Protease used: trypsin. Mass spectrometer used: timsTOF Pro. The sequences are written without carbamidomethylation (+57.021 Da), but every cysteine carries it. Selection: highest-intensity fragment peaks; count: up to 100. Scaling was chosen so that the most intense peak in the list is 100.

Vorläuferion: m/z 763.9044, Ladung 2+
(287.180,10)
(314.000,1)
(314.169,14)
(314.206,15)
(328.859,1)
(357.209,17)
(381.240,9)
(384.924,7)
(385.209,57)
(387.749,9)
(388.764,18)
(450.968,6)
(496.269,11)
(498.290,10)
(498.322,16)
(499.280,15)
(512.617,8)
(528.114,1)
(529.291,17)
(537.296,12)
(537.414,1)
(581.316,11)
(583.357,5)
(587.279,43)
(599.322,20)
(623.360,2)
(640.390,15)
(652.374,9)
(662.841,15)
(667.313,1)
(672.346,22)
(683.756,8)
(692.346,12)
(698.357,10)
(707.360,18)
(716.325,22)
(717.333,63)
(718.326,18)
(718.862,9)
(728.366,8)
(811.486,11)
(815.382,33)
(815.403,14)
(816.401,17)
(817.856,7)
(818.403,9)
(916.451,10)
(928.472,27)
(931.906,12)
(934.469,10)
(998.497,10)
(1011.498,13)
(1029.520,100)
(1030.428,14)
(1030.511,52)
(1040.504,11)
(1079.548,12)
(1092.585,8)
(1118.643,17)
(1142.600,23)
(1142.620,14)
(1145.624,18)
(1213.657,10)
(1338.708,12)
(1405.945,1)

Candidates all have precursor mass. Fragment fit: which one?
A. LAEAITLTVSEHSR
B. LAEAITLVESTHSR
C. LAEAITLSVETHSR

B fits best. Number of matched b and y ions: 9 for A, 12 for B and 10 for C.

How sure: 99%
Interpreted peaks: 587.279 -> y5; 716.325 -> y6; 815.403 -> y7; 928.472 -> y8; 1029.520 -> y9; 1142.620 -> y10; 1213.657 -> y11; 707.360 -> y13^2+; 314.169 -> b3; 385.209 -> b4; 498.290 -> b5; 811.486 -> b8; 1011.498 -> y9-H2O; 662.841 -> y12-H2O^2+; 698.357 -> y13-H2O^2+; 581.316 -> b6-H2O; 357.209 -> a4; 314.206 -> internal TLV